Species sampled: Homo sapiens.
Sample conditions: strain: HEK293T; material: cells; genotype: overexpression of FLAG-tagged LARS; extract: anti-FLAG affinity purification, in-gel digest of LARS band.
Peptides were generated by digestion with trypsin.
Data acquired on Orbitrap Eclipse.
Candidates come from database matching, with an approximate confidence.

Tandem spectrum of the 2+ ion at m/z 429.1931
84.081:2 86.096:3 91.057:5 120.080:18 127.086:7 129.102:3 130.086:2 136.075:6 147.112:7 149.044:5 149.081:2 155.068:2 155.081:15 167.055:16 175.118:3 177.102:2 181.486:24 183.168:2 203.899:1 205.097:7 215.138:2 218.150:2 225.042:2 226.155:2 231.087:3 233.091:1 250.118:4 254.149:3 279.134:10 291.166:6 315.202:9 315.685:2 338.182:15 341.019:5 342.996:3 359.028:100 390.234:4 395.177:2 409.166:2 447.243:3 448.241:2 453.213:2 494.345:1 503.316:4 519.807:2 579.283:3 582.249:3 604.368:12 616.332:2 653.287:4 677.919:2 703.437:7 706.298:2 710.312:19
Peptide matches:
- FGAEDYR (near certain)
Calculated monoisotopic mass: 856.3715 Da
Explained intensity: 21%
Backbone bonds with an ion: 6 of 6
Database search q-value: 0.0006
Protein match: Isoleucine--tRNA ligase, cytoplasmic (IARS1, P41252)
Peak annotations:
175.118 → y1
338.182 → y2
453.213 → y3
582.249 → y4
653.287 → y5
710.312 → y6
205.097 → b2
177.102 → a2
120.080 → Imm-F
136.075 → Imm-Y